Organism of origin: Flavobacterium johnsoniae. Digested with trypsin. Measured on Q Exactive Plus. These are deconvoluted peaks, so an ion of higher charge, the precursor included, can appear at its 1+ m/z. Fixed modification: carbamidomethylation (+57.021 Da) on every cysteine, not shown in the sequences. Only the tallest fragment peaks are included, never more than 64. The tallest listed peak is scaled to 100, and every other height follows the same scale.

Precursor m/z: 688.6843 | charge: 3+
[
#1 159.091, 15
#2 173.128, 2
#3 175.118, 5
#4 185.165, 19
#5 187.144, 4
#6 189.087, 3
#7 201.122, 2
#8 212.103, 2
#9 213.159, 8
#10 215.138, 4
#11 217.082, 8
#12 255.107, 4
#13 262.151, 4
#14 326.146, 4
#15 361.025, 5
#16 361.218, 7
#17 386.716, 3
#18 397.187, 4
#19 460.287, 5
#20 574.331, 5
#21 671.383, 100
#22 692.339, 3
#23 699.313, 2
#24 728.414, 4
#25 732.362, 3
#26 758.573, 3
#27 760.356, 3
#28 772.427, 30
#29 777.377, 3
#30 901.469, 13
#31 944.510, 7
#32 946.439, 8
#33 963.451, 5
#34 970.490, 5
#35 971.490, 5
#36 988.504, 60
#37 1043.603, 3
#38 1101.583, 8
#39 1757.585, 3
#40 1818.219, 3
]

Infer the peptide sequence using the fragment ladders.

Precursor m/z = 688.6843, charge = 3+, neutral mass = 2063.031 Da.

y ladder as read from the C-terminus, with water plus a proton (19.018) as the base:
y1 175.118: +156.100 = R
y2 262.151: +87.033 = S
y3 361.218: +99.067 = V
y4 460.287: +99.069 = V
y5 574.331: +114.044 = N
y6 671.383: +97.052 = P
y7 772.427: +101.044 = T
y8 901.469: +129.042 = E
y9 988.504: +87.035 = S
y10 1101.583: +113.079 = L/I
Gap from the last y ion to MH+: 962.46 = a stretch of undetermined residues

Beginning at a proton (1.007), read the b ions from the N-terminus:
b2 213.159: +212.152 = a gap that could be L/I + V
b 777.377: +564.218 = a stretch of undetermined residues
b 963.451: +186.074 = W

These singly charged ions give only part of the sequence: {212.152}{564.218}WLSETPNVVSR. Mass does not tell L from I, so L stands for either.

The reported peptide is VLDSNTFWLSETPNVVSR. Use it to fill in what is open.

212.152 Da is VL, whose residues add up to 212.152.
564.218 Da is DSNTF, whose residues add up to 564.218.
Total: 2063.032 Da calculated, 2063.031 Da from the precursor.

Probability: 99%
Peak assignments:
y1 175.118
y2 262.151
y3 361.218
y4 460.287
y5 574.331
y6 671.383
y7 772.427
y7^2 386.716
y8 901.469
y9 988.504
y10 1101.583
b2 213.159
b7 777.377
b8 963.451
y9-18 970.490
b7-17 760.356
b8-17 946.439
a2 185.165
internal LS-28 173.128
internal SE-28 189.087
internal LS 201.122
internal PN 212.103
internal SE 217.082
W immonium 159.091
y9-18 13C 971.490